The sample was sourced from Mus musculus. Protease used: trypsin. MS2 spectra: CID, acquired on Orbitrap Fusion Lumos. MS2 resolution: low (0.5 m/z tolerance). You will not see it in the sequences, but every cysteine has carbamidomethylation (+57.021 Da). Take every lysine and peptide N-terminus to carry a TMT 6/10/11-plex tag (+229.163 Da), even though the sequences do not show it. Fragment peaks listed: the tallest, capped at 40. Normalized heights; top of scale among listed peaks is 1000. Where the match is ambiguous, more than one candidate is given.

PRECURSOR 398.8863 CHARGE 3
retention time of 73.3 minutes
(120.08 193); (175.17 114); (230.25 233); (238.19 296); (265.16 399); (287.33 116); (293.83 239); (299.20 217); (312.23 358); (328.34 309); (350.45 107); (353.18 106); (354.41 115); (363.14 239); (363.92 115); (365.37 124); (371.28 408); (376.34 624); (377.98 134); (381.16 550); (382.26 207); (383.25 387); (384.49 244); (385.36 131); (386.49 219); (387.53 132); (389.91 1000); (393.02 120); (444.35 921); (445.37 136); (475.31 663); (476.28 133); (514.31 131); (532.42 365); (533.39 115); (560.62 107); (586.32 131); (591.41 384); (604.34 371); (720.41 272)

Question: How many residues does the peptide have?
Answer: Residue count: 7.

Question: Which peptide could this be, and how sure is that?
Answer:
1. TIFEYHR | fairly high, 95%

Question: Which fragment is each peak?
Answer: 120.08: immonium F, 175.17: y1, 238.19: y3²⁺, 293.83: y4-H2O²⁺, 312.23: y2, 376.34: y5²⁺, 393.02: precursor-H2O³⁺, 444.35: b2, 445.37: b2 M+1, 475.31: y3, 476.28: y3 M+1, 586.32: y4-H2O, 591.41: b3, 604.34: y4, 720.41: b4